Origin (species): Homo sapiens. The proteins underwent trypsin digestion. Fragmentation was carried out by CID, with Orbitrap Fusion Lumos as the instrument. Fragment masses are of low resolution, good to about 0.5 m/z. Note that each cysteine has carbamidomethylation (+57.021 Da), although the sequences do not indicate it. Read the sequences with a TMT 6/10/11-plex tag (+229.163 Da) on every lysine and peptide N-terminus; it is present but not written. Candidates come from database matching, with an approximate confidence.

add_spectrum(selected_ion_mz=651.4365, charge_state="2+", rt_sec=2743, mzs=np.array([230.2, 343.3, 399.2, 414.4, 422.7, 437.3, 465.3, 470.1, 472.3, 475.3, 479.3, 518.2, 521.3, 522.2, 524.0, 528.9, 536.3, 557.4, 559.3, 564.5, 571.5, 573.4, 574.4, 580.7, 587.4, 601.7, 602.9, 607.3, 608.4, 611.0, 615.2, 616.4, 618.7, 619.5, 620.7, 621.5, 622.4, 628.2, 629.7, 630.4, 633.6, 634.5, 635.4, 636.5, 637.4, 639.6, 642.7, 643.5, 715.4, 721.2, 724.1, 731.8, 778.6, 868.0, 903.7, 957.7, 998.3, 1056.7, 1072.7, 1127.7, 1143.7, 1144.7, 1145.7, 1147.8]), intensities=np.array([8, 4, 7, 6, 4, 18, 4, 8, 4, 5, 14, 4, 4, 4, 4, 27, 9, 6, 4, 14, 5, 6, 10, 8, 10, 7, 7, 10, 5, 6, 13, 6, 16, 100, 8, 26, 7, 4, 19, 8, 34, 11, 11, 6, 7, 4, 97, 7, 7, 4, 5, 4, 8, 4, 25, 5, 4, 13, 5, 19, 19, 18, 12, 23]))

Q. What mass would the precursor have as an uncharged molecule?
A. Take the m/z, subtract 1.00728, multiply what remains by 2, and you get 1300.858 Da.

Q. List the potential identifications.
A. KGSLLVAR (prob. 95%)

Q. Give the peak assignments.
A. precursor-H2O²⁺ at 642.7, b6²⁺ at 528.9, b7 at 1127.7, b7²⁺ at 564.5, b5²⁺ at 479.3, b6 at 1056.7, b1 at 587.4, y7 at 715.4, b5 at 957.7, y5 at 571.5, a1 at 559.3

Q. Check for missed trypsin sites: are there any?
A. 1, namely after K1.

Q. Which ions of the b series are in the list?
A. b1, b5, b6 and b7.

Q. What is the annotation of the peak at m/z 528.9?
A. That's b6²⁺ at m/z 528.9, in other words the first 6 residues (KGSLLV), charge 2+.

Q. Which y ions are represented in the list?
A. y5 and y7.